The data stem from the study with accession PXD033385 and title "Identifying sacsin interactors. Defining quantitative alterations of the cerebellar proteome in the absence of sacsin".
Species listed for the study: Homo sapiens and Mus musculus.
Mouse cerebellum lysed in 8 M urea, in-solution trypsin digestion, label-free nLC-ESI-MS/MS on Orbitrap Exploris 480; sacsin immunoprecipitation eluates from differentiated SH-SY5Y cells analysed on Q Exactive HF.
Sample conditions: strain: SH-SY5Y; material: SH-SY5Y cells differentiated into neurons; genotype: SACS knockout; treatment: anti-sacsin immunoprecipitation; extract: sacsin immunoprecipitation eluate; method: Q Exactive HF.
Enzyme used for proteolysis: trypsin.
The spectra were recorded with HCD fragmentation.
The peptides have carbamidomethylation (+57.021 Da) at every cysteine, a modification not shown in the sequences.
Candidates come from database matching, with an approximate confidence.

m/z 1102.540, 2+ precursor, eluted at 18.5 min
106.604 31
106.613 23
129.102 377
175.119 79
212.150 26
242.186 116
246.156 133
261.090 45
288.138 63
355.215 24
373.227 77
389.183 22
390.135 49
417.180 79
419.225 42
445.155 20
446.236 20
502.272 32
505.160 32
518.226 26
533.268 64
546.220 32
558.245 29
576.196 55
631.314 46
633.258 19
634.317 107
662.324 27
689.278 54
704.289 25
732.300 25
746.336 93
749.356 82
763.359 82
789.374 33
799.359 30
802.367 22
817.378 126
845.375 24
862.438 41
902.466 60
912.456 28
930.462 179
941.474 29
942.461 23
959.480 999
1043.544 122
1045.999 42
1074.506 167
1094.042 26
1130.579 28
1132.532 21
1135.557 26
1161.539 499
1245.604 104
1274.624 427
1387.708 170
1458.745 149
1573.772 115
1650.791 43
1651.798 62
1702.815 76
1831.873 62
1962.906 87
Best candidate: IKMEEDALLSDPVETSAEAR (prob. 0.99)
Modified residues: none
Theoretical neutral mass: 2203.0678 Da
Share of listed intensity explained: 78%
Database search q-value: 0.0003
Organism: Homo sapiens
Order not fixed by the main ion series: P12-V13, A17-E18
Fragment matches: 959.480 is y9 | 1161.539 is y11 | 1274.624 is y12 | 930.462 is b8 | 1387.708 is y13 | 1074.506 is y10 | 1458.745 is y14 | 246.156 is y2 | 817.378 is b7 | 1043.544 is b9 | 242.186 is b2 | 1573.772 is y15 | 634.317 is y6 | 1245.604 is b11 | 746.336 is b6 | 1962.906 is y18 | 763.359 is y7 | 175.119 is y1 | 373.227 is b3 | 1702.815 is y16 | 533.268 is y5 | 1831.873 is y17 | 902.466 is a8 | 390.135 is internal MEE | 631.314 is b5 | 261.090 is internal ME | 1045.999 is y19^2 | 502.272 is b4 | 505.160 is internal MEED | 799.359 is b7-H2O | 941.474 is y9-H2O | 1130.579 is b10 | 912.456 is b8-H2O | 518.226 is internal KMEE | 355.215 is b3-H2O | 942.461 is y9-NH3 | 389.183 is internal KME | 445.155 is internal EEDA | 446.236 is y4